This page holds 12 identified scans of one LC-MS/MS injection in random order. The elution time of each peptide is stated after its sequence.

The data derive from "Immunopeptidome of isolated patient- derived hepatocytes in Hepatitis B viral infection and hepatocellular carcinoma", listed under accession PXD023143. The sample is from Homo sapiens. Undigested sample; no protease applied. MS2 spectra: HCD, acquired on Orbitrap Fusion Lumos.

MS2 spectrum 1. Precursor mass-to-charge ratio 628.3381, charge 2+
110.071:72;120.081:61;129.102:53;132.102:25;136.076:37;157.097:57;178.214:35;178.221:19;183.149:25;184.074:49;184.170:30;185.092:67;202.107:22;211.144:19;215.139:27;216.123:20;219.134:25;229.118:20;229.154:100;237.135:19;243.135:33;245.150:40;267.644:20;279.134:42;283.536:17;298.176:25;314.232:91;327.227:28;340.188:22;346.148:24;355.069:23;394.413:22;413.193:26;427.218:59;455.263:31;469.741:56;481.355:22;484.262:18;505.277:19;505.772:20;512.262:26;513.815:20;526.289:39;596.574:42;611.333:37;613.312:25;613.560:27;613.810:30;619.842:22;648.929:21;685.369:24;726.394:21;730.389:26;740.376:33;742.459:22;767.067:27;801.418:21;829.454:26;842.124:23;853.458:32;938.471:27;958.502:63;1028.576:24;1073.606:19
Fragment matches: y1 +L = 132.102, y2 +S = 219.134, y4 +HV = 455.263, y6 +FQ = 730.389, y7 +V = 829.454, y8 +E = 958.502, b2 +SP = 185.092, b3 +L = 298.176, b4 +E = 427.218, b5 +V = 526.289, b7 +FQ = 801.418, b8 +H = 938.471, b8++ = 469.741, a2 = 157.097, internal PLE = 340.188, internal FQH = 413.193, internal VFQH = 512.262, imm. H = 110.071, imm. F = 120.081
Candidate: SPLEVFQHVSL
Certainty: very strong, 99%
Recorded at 80.7 min

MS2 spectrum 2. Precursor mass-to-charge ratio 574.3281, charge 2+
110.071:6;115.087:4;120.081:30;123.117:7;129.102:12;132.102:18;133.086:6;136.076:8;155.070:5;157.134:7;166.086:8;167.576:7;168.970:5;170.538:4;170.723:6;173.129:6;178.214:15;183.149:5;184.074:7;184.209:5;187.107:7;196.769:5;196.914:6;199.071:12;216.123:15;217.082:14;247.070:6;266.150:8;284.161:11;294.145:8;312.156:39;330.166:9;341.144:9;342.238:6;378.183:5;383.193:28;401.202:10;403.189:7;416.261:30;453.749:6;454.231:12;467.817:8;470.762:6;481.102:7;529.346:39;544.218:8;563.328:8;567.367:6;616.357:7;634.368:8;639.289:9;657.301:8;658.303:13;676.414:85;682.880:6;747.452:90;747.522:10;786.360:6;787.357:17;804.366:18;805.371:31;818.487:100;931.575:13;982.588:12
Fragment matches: y1 +L = 132.102, y3 +QR = 416.261, y4 +I = 529.346, y5 +F = 676.414, y6 +A = 747.452, y7 +A = 818.487, y8 +I = 931.575, b2 +ES = 217.082, b3 +I = 330.166, b4 +A = 401.202, b2-H2O = 199.071, b3-H2O = 312.156, b4-H2O = 383.193, b5-H2O = 454.231, imm. F = 120.081
Candidate: ESIAAFIQRL
Certainty: very strong, 99%
Recorded at 87.9 min

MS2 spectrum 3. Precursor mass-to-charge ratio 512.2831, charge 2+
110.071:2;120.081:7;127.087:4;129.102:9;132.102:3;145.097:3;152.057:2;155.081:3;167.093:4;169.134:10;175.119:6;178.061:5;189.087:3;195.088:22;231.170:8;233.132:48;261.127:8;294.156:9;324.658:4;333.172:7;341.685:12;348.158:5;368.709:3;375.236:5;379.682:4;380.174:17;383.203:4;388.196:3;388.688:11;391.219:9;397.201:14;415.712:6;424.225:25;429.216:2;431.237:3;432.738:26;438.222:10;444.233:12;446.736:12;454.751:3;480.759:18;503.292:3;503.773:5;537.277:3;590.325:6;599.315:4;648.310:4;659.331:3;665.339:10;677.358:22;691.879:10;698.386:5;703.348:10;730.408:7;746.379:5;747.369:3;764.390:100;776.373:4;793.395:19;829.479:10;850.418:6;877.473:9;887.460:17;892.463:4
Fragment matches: y1 +L = 132.102, y2 +V = 231.170, y6 = 730.408, y7 +V = 829.479, b2 +GH = 195.088, b3 +V = 294.156, b5 +KD = 537.277, b6 +Q = 665.339, b6++ = 333.172, b7 +Q = 793.395, b7++ = 397.201, b8 +V = 892.463, b8++ = 446.736, b6-NH3 = 648.310, b6-NH3++ = 324.658, b7-NH3 = 776.373, b7-H2O++ = 388.196, b7-NH3++ = 388.688, b8-NH3++ = 438.222, a2 = 167.093, parent-NH3++ = 503.773, imm. H = 110.071
Candidate: GHVKDQQVL
Certainty: very strong, 99%
Recorded at 28.4 min

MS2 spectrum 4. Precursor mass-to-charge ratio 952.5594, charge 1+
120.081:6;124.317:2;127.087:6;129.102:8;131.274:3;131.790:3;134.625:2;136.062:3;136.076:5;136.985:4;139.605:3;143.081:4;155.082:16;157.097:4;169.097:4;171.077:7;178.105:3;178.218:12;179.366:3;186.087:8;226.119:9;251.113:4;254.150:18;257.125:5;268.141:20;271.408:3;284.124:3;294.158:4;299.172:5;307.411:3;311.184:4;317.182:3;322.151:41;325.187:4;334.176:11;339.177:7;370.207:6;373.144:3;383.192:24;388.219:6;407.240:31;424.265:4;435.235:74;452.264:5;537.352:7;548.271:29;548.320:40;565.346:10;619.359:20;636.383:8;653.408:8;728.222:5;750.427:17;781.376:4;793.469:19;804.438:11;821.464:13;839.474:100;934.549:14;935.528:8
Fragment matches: y3 +NAL = 317.182, y4 +A = 388.219, b2 +(-17.03)-QR = 268.141, b3 +A = 339.177, b4 +L = 452.264, b5 +L = 565.346, b6 +A = 636.383, b7 +N = 750.427, b8 +A = 821.464, y3-H2O = 299.172, y4-H2O = 370.207, b4-NH3 = 435.235, b5-NH3 = 548.320, b6-NH3 = 619.359, b8-NH3 = 804.438, a3 = 311.184, a4 = 424.265, a5 = 537.352, a8 = 793.469, parent-H2O = 934.549, parent-NH3 = 935.528, internal ANA = 257.125
Candidate: (-17.03)-QRALLANAL
Certainty: very strong, 99%
Recorded at 75.2 min

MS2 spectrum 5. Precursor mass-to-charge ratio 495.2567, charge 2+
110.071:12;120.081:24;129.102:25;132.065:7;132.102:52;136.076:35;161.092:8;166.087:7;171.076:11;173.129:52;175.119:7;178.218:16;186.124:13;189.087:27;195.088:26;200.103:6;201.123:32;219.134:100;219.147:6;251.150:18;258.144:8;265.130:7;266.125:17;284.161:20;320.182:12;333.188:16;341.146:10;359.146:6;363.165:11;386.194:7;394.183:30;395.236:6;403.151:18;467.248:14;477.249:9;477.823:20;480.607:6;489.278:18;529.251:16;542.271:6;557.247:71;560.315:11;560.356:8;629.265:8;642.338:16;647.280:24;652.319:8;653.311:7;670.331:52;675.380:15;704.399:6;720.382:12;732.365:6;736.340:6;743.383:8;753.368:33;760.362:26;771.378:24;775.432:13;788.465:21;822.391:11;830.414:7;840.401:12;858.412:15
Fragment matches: y1 +L = 132.102, y2 +S = 219.134, y3 +T = 320.182, b2 +GH = 195.088, b3 +A = 266.125, b4 +Q = 394.183, b5 +Y = 557.247, b6 +L = 670.331, b7 +T = 771.378, b7++ = 386.194, b8 +S = 858.412, y2-H2O = 201.123, b6-H2O = 652.319, b6-NH3 = 653.311, b7-H2O = 753.368, b8-H2O = 840.401, a5 = 529.251, a6 = 642.338, a7 = 743.383, a8 = 830.414, internal TS-CO = 161.092, internal TS-H2O = 171.076, internal TS = 189.087, internal AQ = 200.103, internal AQY = 363.165, imm. H = 110.071, imm. Y = 136.076
Candidate: GHAQYLTSL
Certainty: very strong, 99%
Recorded at 54.2 min

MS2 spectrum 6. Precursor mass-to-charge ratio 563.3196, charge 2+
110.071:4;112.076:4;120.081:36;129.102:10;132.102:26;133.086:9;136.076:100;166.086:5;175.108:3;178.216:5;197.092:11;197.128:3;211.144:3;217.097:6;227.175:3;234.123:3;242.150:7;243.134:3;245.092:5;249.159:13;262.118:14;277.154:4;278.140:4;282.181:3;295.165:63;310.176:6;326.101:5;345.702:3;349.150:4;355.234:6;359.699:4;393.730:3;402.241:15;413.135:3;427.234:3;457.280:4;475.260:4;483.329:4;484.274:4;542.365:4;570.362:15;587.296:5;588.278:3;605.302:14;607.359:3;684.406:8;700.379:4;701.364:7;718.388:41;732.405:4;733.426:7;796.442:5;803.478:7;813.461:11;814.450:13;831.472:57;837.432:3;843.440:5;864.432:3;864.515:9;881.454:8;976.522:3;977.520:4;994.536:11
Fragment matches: y1 +L = 132.102, y2 +Y = 295.165, y7 = 864.515, b2 +FN = 262.118, b3 +S = 349.150, b5 +KQ = 605.302, b6 +L = 718.388, b6++ = 359.699, b7 +L = 831.472, b8 +Y = 994.536, y2-H2O = 277.154, b2-NH3 = 245.092, b5-H2O = 587.296, b5-NH3 = 588.278, b6-H2O = 700.379, b6-NH3 = 701.364, b7-H2O = 813.461, b7-NH3 = 814.450, b8-H2O = 976.522, a2 = 234.123, a7 = 803.478, internal LL = 227.175, internal QL = 242.150, internal QLL = 355.234, internal SKQL = 457.280, internal KQLL = 483.329, imm. F = 120.081, imm. Y = 136.076, b8-H2O isotope = 977.520
Candidate: FNSKQLLYL
Certainty: very strong, 99%
Recorded at 73.2 min

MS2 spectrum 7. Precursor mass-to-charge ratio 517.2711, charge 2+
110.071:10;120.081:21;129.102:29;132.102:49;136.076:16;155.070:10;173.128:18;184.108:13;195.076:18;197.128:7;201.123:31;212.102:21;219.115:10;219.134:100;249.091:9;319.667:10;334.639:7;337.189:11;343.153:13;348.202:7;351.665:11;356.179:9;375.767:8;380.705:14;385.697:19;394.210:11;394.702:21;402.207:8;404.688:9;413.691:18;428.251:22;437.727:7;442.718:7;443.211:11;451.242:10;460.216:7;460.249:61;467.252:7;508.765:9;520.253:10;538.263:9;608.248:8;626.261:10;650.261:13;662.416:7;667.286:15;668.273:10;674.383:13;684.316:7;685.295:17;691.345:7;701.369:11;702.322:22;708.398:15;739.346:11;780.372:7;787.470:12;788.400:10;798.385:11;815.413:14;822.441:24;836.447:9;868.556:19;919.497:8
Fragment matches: y1 +L = 132.102, y2 +S = 219.134, y6 = 708.398, y7 +N = 822.441, y8 +P = 919.497, y8++ = 460.249, b2 +NP = 212.102, b6 = 702.322, b6++ = 351.665, b7 +I = 815.413, y2-H2O = 201.123, y8-CH4SO++ = 428.251, y8-H2O++ = 451.242, b2-NH3 = 195.076, b5-NH3 = 538.263, b6-H2O = 684.316, b6-NH3 = 685.295, b6-NH3++ = 343.153, b7-NH3 = 798.385, b8-H2O++ = 442.718, b8-NH3++ = 443.211, a2 = 184.108, parent-NH3++ = 508.765, internal TM(+15.99) = 249.091, internal PNKTM(+15.99)I = 701.369
Candidate: NPNKTM(+15.99)ISL
Certainty: very strong, 99%
Recorded at 45.7 min

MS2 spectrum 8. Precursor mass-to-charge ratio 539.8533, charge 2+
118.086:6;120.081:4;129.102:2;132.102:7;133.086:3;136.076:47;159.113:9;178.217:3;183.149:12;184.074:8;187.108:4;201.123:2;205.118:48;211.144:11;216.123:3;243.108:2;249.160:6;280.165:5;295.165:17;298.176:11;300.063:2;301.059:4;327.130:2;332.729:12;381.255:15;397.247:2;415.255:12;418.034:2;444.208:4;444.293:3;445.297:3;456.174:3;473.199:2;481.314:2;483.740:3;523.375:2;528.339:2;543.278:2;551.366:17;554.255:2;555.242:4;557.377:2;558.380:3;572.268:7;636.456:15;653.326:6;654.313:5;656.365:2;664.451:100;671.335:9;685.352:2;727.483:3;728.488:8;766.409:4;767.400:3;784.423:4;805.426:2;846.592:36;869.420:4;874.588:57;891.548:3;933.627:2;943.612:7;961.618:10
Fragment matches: y1 +V = 118.086, y2 +S = 205.118, y4 +PI = 415.255, y5 +L = 528.339, b5 = 551.366, b6 +L = 664.451, b6++ = 332.729, b7++ +P = 381.255, b8 +I = 874.588, b9 +S = 961.618, b9++ = 481.314, y2-H2O = 187.108, y4-H2O = 397.247, b9-H2O = 943.612, a5 = 523.375, a6 = 636.456, a8 = 846.592, a9 = 933.627, internal PI-CO = 183.149, internal IS = 201.123, internal PI = 211.144, internal PIS-H2O = 280.165, internal PIS = 298.176
Candidate: RPIAILPISV
Certainty: very strong, 99%
Recorded at 82.1 min

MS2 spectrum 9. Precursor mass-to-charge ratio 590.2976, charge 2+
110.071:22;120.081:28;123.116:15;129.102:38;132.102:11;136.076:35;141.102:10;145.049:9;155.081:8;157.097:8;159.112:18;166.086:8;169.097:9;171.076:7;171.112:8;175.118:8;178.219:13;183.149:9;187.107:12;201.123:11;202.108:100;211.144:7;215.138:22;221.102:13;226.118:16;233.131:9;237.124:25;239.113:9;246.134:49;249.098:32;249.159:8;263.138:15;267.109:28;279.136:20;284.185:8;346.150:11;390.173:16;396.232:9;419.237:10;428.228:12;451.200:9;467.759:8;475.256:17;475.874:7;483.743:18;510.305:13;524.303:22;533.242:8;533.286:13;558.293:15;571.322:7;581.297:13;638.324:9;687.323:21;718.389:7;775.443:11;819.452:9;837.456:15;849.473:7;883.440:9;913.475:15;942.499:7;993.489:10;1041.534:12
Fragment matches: y1 +I = 132.102, y2 +M(+15.99) = 279.136, y4 +PV = 475.256, y5 +Y = 638.324, y7 +FK = 913.475, b2 +EH = 267.109, y2-CH4SO = 215.138, b2-H2O = 249.098, b5-H2O = 687.323, b7-H2O = 883.440, a2 = 239.113, parent-CH4SO++ = 558.293, parent-H2O++ = 581.297, imm. H = 110.071, imm. F = 120.081, imm. Y = 136.076
Candidate: EHFKYPVM(+15.99)I
Certainty: very strong, 99%
Recorded at 57.7 min

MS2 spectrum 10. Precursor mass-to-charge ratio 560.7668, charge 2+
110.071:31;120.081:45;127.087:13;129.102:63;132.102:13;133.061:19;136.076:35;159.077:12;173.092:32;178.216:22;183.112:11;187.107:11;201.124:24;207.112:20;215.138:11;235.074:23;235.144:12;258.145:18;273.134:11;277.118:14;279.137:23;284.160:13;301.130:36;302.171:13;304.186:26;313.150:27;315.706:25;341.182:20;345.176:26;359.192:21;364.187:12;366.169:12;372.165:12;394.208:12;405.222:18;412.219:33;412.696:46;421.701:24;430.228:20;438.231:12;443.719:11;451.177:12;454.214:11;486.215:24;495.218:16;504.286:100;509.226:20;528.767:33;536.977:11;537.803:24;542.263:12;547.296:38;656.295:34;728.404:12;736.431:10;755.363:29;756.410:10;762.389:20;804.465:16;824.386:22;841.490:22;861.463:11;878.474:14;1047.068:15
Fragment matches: y1 +L = 132.102, y2 +M(+15.99) = 279.137, y3 +S = 366.169, b2 +YH = 301.130, b3 +A = 372.165, b4 +H = 509.226, b5 +F = 656.295, b6 +V = 755.363, b7++ +S = 421.701, b8++ +M(+15.99) = 495.218, y2-CH4SO = 215.138, y3-CH4SO = 302.171, b7-H2O = 824.386, b7-H2O++ = 412.696, b8-H2O++ = 486.215, a2 = 273.134, parent-CH4SO++ = 528.767, imm. H = 110.071, imm. F = 120.081, imm. Y = 136.076
Candidate: YHAHFVSM(+15.99)L
Certainty: very strong, 99%
Recorded at 47.6 min

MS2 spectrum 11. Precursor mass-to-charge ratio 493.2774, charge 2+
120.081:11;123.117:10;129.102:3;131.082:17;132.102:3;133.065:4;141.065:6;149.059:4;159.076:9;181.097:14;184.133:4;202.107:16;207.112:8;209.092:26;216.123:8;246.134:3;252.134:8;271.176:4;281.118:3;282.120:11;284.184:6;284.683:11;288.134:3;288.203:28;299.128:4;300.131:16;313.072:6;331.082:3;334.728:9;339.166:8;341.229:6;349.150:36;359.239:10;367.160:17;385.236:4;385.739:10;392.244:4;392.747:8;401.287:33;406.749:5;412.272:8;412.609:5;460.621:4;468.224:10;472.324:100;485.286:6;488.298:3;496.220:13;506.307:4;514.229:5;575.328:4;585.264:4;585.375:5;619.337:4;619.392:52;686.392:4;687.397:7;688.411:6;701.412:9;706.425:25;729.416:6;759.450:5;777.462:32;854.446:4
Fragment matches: y1 +L = 132.102, y2 +R = 288.203, y3 +I = 401.287, y4 +A = 472.324, y5 +F = 619.392, y6 +S = 706.425, y7 +A = 777.462, b2 +(-17.03)-QP = 209.092, b4 +AS = 367.160, b5 +F = 514.229, b6 +A = 585.264, b8 +IR = 854.446, y2-NH3 = 271.176, y6-H2O = 688.411, y7-H2O = 759.450, b4-H2O = 349.150, b5-H2O = 496.220, a2 = 181.097, a3 = 252.134, a4 = 339.166, internal AS-CO = 131.082, internal AS-H2O = 141.065, internal AS = 159.076, internal AIR = 341.229, internal FAIR = 488.298, imm. F = 120.081
Candidate: (-17.03)-QPASFAIRL
Certainty: very strong, 99%
Recorded at 86.2 min

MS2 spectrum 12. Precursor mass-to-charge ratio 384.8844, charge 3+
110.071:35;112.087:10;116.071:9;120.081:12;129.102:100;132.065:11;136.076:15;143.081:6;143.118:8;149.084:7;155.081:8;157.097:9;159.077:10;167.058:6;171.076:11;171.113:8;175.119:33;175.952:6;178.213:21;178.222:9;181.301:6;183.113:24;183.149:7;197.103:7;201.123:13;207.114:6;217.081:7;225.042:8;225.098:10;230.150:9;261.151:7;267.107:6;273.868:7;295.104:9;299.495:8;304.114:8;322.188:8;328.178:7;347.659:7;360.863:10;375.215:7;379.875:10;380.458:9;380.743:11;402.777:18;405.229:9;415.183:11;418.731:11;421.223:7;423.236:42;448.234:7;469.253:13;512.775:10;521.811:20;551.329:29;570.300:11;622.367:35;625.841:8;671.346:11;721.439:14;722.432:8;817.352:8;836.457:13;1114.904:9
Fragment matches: y1 +R = 175.119, y2 +F = 322.188, y3 +T = 423.236, y4 +K = 551.329, y5 +A = 622.367, y6 +V = 721.439, y7 +D = 836.457, y7++ = 418.731, y8++ +T = 469.253, y9++ +S = 512.775, y3-H2O = 405.229, b4-NH3 = 415.183, internal STD = 304.114, imm. R-NH3 = 112.087, imm. F = 120.081
Candidate: KSTDVAKTFR
Certainty: very strong, 99%
Recorded at 25.9 min